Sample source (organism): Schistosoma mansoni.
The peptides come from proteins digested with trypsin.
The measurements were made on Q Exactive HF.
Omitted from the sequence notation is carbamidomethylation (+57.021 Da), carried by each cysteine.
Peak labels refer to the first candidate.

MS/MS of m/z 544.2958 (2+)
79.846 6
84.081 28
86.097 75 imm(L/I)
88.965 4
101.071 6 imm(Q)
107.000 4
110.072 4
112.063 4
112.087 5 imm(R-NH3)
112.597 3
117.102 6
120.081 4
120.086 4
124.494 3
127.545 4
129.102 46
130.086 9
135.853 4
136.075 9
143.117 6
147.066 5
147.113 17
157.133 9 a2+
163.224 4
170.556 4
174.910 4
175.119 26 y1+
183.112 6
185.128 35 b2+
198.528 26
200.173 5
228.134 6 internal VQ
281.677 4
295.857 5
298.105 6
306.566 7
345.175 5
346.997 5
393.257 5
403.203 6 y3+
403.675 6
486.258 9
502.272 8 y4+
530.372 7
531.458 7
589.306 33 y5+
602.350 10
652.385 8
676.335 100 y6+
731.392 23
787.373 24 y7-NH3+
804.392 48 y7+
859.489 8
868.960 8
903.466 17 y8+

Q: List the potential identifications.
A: LAVQSSVNNR
Confidence: firm, 99%
Competing matches: nothing close

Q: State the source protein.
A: E3 ubiquitin-protein ligase (A0A5K4FDD6), residues 1189 to 1198.

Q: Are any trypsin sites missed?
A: None present.

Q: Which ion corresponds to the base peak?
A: The signal at m/z 676.335 corresponds to y6+, namely the last 6 residues (SSVNNR), charge 1+.